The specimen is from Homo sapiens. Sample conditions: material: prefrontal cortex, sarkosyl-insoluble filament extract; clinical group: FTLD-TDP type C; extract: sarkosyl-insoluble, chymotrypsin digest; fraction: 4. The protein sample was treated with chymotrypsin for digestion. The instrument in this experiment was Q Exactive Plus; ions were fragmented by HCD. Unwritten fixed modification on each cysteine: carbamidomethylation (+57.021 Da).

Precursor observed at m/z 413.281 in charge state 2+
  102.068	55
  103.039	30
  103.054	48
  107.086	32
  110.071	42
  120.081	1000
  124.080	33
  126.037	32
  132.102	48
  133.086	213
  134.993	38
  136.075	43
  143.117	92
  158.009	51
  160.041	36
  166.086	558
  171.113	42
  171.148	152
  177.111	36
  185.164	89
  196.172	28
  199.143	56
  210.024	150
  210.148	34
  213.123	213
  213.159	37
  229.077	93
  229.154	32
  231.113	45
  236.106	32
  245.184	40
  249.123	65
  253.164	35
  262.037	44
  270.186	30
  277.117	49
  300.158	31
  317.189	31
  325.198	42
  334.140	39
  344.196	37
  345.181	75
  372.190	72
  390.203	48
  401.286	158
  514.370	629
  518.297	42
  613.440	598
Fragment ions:
y1+ 132.102
y2+ 245.184
y3+ 401.286
y4+ 514.370
y5+ 613.440
b2+ 213.123
Proposed peptide: [Acetyl]-AVVIRLL (99%)
Modified residues: acetylation on the N-terminus; Calculated monoisotopic mass: 824.5484 Da; Cleavages seen: 5 of 6; Measured neutral mass: 824.547 Da